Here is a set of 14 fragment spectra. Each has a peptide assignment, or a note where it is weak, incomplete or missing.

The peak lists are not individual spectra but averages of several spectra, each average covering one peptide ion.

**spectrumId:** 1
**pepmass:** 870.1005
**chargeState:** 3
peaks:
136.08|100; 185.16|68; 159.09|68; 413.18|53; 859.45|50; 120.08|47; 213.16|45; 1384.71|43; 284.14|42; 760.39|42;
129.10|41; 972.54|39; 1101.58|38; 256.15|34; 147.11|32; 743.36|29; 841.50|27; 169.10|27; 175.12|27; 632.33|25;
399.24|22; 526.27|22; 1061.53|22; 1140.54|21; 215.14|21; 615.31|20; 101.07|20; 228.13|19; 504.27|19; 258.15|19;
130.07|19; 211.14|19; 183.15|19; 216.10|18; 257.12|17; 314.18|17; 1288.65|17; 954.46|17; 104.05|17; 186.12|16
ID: IVWYGWQQYPWELVQQDIEK
Confidence in the match: 0.99
Protein: Lipopolysaccharide 1,6-galactosyltransferase (waaB, P27127)
Annotated peaks: 147.11 is y1; 504.27 is y4; 632.33 is y5; 760.39 is y6; 859.45 is y7; 972.54 is y8; 1101.58 is y9; 1384.71 is y11; 213.16 is b2; 399.24 is b3; 1061.53 is b8; 129.10 is y1-H2O; 258.15 is y2-H2O; 615.31 is y5-NH3; 743.36 is y6-NH3; 185.16 is a2; 228.13 is internal VQ; 256.15 is internal PW-CO; 257.12 is internal QQ; 284.14 is internal PW; 413.18 is internal PWE; 526.27 is internal PWEL; 101.07 is imm Q; 136.08 is imm Y; 159.09 is imm W

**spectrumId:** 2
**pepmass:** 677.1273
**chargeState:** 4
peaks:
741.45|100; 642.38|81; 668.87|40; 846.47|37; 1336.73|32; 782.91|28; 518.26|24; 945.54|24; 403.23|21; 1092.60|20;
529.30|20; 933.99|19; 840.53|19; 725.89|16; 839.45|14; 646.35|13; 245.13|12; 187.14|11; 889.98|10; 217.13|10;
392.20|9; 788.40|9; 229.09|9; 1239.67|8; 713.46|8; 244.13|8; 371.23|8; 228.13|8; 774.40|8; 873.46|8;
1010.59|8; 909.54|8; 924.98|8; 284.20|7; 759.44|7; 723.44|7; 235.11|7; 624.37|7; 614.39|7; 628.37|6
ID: KDTIALVVSTLNNPFFVSLKDGAQK
Confidence in the match: 0.99
Protein: Ribose import binding protein RbsB (rbsB, P02925)
Annotated peaks: 403.23 is y4; 518.26 is y5; 646.35 is y6; 759.44 is y7; 846.47 is y8; 945.54 is y9; 1092.60 is y10; 1239.67 is y11; 1336.73 is y12; 668.87 is y12 2+; 725.89 is y13 2+; 782.91 is y14 2+; 839.45 is y15 2+; 889.98 is y16 2+; 244.13 is b2; 529.30 is b5; 642.38 is b6; 741.45 is b7; 371.23 is b7 2+; 840.53 is b8; 628.37 is b12 2+; 774.40 is y14-NH3 2+; 924.98 is y17-NH3 2+; 624.37 is b6-H2O; 723.44 is b7-H2O; 909.54 is b9-H2O; 1010.59 is b10-H2O; 614.39 is a6; 713.46 is a7; 217.13 is internal PF-CO; 228.13 is internal LN; 229.09 is internal NN; 245.13 is internal PF; 284.20 is internal ALV; 392.20 is internal PFF

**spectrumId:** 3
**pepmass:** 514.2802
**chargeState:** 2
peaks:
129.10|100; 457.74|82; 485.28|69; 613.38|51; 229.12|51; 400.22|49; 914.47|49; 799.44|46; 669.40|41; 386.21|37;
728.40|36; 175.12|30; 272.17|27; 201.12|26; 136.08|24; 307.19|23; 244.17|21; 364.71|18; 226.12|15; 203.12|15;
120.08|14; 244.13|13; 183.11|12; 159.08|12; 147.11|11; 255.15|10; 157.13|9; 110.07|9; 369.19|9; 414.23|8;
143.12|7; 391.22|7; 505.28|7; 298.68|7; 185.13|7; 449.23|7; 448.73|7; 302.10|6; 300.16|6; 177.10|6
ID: IDADKVNPR
Confidence in the match: 0.99
Protein: Pyruvate dehydrogenase E1 component (aceE, P0AFG8)
Annotated peaks: 175.12 is y1; 272.17 is y2; 386.21 is y3; 485.28 is y4; 613.38 is y5; 307.19 is y5 2+; 728.40 is y6; 364.71 is y6 2+; 799.44 is y7; 400.22 is y7 2+; 914.47 is y8; 457.74 is y8 2+; 229.12 is b2; 300.16 is b3; 255.15 is y2-NH3; 369.19 is y3-NH3; 298.68 is y5-NH3 2+; 391.22 is y7-H2O 2+; 448.73 is y8-H2O 2+; 449.23 is y8-NH3 2+; 201.12 is a2; 505.28 is prec-H2O 2+; 244.13 is internal DK; 302.10 is internal DAD; 414.23 is internal ADKV

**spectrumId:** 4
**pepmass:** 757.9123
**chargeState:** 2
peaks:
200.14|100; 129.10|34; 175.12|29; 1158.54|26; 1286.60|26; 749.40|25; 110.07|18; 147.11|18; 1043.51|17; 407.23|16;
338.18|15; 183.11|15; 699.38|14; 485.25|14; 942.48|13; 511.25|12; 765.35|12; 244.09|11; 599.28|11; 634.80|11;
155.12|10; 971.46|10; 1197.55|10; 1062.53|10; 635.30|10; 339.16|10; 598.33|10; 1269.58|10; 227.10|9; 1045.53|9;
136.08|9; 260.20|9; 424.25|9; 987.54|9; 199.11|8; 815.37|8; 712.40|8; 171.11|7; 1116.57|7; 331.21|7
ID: RIEEITAEIEVGR
Confidence in the match: 0.90
Annotated peaks: 175.12 is y1; 331.21 is y3; 987.54 is y9; 1116.57 is y10; 407.23 is b7 2+; 942.48 is b8; 485.25 is y9-H2O 2+; 511.25 is b4-NH3; 749.40 is prec-NH3 2+

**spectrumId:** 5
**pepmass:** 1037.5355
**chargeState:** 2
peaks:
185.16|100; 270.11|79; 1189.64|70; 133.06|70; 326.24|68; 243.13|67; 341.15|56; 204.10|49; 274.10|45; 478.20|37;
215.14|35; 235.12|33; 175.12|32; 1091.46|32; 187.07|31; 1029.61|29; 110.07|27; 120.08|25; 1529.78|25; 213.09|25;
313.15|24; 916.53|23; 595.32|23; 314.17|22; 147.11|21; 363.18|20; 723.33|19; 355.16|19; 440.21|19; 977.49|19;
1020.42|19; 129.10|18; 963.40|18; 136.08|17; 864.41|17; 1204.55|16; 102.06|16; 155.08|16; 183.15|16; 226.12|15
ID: IVILPHQDLC(+57.02)PDGAVLEAN
Confidence in the match: 0.90
Protein: 2Fe-2S ferredoxin (fdx, P0A9R4)
Annotated peaks: 133.06 is y1; 204.10 is y2; 326.24 is b3; 916.53 is b8; 1029.61 is b9; 1189.64 is b10; 595.32 is b10 2+; 1529.78 is b14; 187.07 is y2-NH3; 185.16 is a2; 270.11 is internal PDG; 314.17 is internal LEA; 341.15 is internal PDGA; 363.18 is internal PHQ; 440.21 is internal PDGAV; 478.20 is internal PHQD; 102.06 is imm E; 110.07 is imm H

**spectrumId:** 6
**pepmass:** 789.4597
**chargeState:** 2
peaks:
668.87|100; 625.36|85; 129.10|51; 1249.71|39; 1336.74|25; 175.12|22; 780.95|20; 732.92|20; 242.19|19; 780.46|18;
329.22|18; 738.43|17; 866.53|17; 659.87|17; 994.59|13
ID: IKSPSAQKLEALHR
Confidence in the match: 0.99
Protein: Trifunctional NAD biosynthesis/regulator protein NadR (nadR, P27278)
Annotated peaks: 175.12 is y1; 738.43 is y6; 866.53 is y7; 994.59 is y8; 1249.71 is y11; 1336.74 is y12; 668.87 is y12 2+; 732.92 is y13 2+; 242.19 is b2; 329.22 is b3; 659.87 is y12-H2O 2+; 780.46 is prec-H2O 2+; 780.95 is prec-NH3 2+

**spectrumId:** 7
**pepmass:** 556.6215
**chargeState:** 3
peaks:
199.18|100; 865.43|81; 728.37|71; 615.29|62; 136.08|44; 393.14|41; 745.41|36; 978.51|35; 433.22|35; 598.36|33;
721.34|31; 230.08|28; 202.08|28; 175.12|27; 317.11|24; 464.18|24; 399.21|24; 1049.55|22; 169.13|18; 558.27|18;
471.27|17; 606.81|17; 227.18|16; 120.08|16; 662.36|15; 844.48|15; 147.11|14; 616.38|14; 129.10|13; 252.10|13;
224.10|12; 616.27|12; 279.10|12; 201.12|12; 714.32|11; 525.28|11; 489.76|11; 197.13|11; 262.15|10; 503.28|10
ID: IINDYALHLSEHSR
Confidence in the match: 0.99
Annotated peaks: 175.12 is y1; 262.15 is y2; 399.21 is y3; 615.29 is y5; 728.37 is y6; 865.43 is y7; 433.22 is y7 2+; 978.51 is y8; 489.76 is y8 2+; 1049.55 is y9; 525.28 is y9 2+; 606.81 is y10 2+; 721.34 is y12 2+; 227.18 is b2; 199.18 is a2; 201.12 is internal LS; 202.08 is internal ND-CO; 230.08 is internal ND; 279.10 is internal DY; 393.14 is internal NDY; 464.18 is internal NDYA; 136.08 is imm Y

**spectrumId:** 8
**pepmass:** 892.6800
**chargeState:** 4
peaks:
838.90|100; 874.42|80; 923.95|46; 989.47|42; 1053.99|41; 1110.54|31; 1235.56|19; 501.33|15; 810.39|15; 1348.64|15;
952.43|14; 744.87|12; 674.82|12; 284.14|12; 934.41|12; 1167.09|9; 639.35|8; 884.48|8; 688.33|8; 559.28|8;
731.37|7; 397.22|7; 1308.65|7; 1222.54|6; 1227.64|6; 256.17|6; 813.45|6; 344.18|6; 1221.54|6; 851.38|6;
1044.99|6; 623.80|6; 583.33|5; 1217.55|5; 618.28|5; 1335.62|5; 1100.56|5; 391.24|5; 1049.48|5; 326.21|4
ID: IAAYDTSETPWLLEMVAGMIEEGESVEDVARR
Confidence in the match: 0.99
Protein: ADP-ribose pyrophosphatase (nudF, Q93K97)
Annotated peaks: 501.33 is y4; 559.28 is y10 2+; 623.80 is y11 2+; 688.33 is y12 2+; 744.87 is y13 2+; 810.39 is y14 2+; 838.90 is y15 2+; 874.42 is y16 2+; 923.95 is y17 2+; 989.47 is y18 2+; 1053.99 is y19 2+; 1110.54 is y20 2+; 1167.09 is y21 2+; 1308.65 is y23 2+; 256.17 is b3; 851.38 is b8; 952.43 is b9; 1049.48 is b10; 1235.56 is b11; 1348.64 is b12; 1044.99 is y19-H2O 2+; 934.41 is b9-H2O; 1217.55 is b11-H2O; 284.14 is internal PW; 397.22 is internal PWL; 639.35 is internal PWLLE

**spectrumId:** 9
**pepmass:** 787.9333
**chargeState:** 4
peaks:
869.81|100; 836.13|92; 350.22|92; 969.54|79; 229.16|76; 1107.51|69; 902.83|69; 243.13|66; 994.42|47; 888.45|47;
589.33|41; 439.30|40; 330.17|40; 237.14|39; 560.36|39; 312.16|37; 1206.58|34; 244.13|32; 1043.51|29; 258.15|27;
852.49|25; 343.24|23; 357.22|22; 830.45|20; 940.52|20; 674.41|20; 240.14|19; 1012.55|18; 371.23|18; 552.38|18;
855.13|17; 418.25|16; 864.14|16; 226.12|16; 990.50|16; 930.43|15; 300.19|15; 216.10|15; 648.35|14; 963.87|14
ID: IESLVTPAELALRYPVTPGVATHVTDSRR
Confidence in the match: 0.90
Protein: Phospho-2-dehydro-3-deoxyheptonate aldolase, Trp-sensitive (aroH, P00887)
Annotated peaks: 418.25 is y3; 648.35 is y12 2+; 836.13 is y23 3+; 869.81 is y24 3+; 902.83 is y25 3+; 969.54 is y27 3+; 1012.55 is y28 3+; 243.13 is b2; 330.17 is b3; 312.16 is b3-H2O; 300.19 is internal SLV

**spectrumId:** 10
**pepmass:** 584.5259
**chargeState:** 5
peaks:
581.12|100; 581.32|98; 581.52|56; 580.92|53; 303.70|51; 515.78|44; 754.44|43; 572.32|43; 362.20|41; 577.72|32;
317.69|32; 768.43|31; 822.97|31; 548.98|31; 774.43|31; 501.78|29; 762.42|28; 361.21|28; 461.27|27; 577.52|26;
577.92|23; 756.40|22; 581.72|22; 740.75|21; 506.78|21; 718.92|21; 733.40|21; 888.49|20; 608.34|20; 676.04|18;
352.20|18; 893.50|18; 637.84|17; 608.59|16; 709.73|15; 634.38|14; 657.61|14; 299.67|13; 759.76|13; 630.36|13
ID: IRLNHSATHLMHAALRQVLGTHVSQK
Confidence in the match: 0.99
Protein: Alanine--tRNA ligase (alaS, P00957)
Annotated peaks: 362.20 is y3; 461.27 is y4; 299.67 is y5 2+; 756.40 is y7; 718.92 is y13 2+; 754.44 is y14 2+; 822.97 is y15 2+; 548.98 is y15 3+; 888.49 is y16 2+; 630.36 is y17 3+; 676.04 is y18 3+; 709.73 is y19 3+; 733.40 is y20 3+; 762.42 is y21 3+; 634.38 is b5; 317.69 is b5 2+; 361.21 is b6 2+; 893.50 is b8; 515.78 is b9 2+; 572.32 is b10 2+; 637.84 is b11 2+; 608.34 is b16 3+; 740.75 is b20 3+; 774.43 is b21 3+; 352.20 is b6-H2O 2+; 506.78 is b9-H2O 2+; 580.92 is prec-H2O 5+; 581.12 is prec-NH3 5+; 581.32 is prec-NH3 5+ isotope; 581.52 is prec-NH3 5+ 2nd isotope; 581.72 is prec-NH3 5+ 3rd isotope

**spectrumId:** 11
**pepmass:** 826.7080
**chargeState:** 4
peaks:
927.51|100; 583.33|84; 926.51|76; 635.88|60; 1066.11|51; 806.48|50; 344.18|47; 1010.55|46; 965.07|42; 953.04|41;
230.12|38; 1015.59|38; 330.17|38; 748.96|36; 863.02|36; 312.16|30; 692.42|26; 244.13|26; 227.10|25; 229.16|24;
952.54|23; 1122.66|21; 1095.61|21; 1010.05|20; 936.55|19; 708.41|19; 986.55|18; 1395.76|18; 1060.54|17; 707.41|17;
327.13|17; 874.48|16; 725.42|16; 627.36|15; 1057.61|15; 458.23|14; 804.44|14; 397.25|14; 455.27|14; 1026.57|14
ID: IDTLQLDNFLTTGFLDIIPLSRPLEFRR
Confidence in the match: 0.90
Annotated peaks: 635.88 is y10 2+; 692.42 is y11 2+; 748.96 is y12 2+; 806.48 is y13 2+; 863.02 is y14 2+; 936.55 is y15 2+; 965.07 is y16 2+; 1015.59 is y17 2+; 1066.11 is y18 2+; 1122.66 is y19 2+; 330.17 is b3; 1060.54 is b9; 627.36 is y10-NH3 2+; 1057.61 is y18-NH3 2+; 312.16 is b3-H2O; 458.23 is internal DTLQ

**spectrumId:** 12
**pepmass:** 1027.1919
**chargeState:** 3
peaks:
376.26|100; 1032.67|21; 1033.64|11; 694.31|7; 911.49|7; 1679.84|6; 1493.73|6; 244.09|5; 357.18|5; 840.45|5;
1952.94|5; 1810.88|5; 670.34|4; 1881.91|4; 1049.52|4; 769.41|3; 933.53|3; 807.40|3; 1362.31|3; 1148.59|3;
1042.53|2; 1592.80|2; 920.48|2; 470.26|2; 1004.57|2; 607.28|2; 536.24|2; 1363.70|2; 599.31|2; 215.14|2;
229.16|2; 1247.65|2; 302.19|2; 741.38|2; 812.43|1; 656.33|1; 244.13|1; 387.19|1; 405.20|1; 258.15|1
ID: ITKDQIIEAVAAM(+15.99)SVMDVVELISAMEEK
Confidence in the match: 0.90
Protein: Large ribosomal subunit protein bL12 (rplL, P0A7K2)
Annotated peaks: 405.20 is y3; 536.24 is y4; 607.28 is y5; 694.31 is y6; 807.40 is y7; 920.48 is y8; 1049.52 is y9; 1148.59 is y10; 1247.65 is y11; 1493.73 is y13; 1592.80 is y14; 1679.84 is y15; 215.14 is b2; 258.15 is y2-H2O; 387.19 is y3-H2O; 357.18 is internal DQI; 470.26 is internal DQII

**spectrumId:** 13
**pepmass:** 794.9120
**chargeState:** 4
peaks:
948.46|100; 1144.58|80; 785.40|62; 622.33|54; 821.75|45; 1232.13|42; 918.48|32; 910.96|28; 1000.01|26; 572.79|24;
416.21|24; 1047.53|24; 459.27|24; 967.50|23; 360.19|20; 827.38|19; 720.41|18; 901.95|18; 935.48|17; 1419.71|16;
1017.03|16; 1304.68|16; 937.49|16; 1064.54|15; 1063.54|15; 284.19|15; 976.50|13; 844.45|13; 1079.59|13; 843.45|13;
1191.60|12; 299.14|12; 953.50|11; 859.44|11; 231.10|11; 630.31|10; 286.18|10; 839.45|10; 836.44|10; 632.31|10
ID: IGTTEVIPGLAEKWEVSEDGKTYTFHLR
Confidence in the match: 0.60
Runners-up: something else [0.40]
Annotated peaks: 836.44 is y6; 937.49 is y7; 1232.13 is y21 2+; 821.75 is y21 3+; 859.44 is y22 3+; 935.48 is y24 3+; 1047.53 is b20-H2O 2+

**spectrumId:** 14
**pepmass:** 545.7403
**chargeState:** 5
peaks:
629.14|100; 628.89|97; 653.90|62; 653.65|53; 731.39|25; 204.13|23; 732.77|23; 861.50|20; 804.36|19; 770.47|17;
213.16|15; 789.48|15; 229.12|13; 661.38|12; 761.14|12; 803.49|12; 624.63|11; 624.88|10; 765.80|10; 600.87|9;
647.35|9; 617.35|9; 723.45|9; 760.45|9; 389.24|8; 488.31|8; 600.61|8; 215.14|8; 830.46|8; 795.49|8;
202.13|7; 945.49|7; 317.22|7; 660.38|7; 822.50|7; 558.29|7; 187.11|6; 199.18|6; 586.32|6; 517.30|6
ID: IVIERPAKSIRVTIHTARPGIVIGK
Confidence in the match: 0.60
Runners-up: something else [0.40]
Annotated peaks: 204.13 is y2; 317.22 is y3; 213.16 is b2; 732.77 is b20 3+; 770.47 is b21 3+; 803.49 is b22 3+; 187.11 is y2-NH3; 723.45 is b13-H2O 2+

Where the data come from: The material is from Escherichia coli. Fragmentation used: HCD.